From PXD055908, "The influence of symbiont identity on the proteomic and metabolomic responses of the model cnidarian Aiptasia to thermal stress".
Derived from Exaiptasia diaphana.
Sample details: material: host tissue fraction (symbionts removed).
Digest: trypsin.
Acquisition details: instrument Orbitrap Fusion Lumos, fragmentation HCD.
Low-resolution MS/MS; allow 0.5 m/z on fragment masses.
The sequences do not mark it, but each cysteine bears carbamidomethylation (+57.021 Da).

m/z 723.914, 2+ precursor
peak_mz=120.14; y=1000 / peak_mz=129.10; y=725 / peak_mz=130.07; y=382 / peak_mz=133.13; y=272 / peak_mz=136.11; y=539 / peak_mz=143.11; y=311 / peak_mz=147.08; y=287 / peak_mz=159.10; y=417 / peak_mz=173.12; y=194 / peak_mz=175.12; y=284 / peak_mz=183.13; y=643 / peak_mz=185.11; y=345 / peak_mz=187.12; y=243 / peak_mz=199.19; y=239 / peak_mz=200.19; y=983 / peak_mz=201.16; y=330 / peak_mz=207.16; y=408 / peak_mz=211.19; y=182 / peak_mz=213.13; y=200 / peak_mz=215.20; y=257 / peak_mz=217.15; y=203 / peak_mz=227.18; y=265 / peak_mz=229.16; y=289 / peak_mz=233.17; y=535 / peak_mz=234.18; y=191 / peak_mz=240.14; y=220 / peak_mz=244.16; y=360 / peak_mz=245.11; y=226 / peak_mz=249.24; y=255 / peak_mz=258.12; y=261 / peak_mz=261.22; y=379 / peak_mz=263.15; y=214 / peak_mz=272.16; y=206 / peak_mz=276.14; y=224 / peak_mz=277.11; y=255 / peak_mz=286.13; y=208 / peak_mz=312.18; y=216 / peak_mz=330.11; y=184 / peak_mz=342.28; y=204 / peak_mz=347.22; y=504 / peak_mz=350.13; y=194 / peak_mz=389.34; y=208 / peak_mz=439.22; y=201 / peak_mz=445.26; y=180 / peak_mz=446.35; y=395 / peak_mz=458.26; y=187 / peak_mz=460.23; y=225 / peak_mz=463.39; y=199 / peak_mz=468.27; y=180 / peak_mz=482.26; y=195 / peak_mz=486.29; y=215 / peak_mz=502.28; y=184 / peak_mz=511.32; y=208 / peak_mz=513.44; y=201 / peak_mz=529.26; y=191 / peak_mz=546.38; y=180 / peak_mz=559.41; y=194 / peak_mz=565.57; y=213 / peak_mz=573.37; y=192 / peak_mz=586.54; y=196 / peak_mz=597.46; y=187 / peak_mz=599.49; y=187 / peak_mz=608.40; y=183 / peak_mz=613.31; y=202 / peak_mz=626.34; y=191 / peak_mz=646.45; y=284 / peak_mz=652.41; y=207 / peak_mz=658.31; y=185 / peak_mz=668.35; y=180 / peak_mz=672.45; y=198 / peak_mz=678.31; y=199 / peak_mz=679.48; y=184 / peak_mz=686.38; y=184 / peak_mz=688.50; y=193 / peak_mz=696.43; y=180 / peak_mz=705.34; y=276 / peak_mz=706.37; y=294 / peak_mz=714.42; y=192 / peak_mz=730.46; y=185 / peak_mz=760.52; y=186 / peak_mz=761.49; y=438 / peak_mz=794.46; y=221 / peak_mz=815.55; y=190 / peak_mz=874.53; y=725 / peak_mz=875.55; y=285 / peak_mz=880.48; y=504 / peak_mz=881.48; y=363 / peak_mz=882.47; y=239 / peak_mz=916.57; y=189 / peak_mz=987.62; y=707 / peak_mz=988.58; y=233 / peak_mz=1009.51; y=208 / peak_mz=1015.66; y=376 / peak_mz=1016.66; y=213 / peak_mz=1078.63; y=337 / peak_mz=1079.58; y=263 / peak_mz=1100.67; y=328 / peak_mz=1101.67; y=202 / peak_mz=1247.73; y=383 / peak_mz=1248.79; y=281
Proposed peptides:
1. AQFLLLDSLGIEK, probability 0.99
Calculated mass: 1445.8130 Da | Matched intensity: 35% | Source protein: AB hydrolase-1 domain-containing protein (A0A913Y997) | Position in protein: 4-16 | Species: Exaiptasia diaphana | Residues the ladder does not order: none
Fragment ions:
147.08 → y1
276.14 → y2
389.34 → y3
446.35 → y4
559.41 → y5
646.45 → y6
761.49 → y7
874.53 → y8
987.62 → y9
1100.67 → y10
1247.73 → y11
688.50 → y12++
200.19 → b2
347.22 → b3
460.23 → b4
573.37 → b5
686.38 → b6
129.10 → y1-H2O
183.13 → b2-NH3
330.11 → b3-NH3
120.14 → imm F
875.55 → y8 isotope
988.58 → y9 isotope
1101.67 → y10 isotope
1248.79 → y11 isotope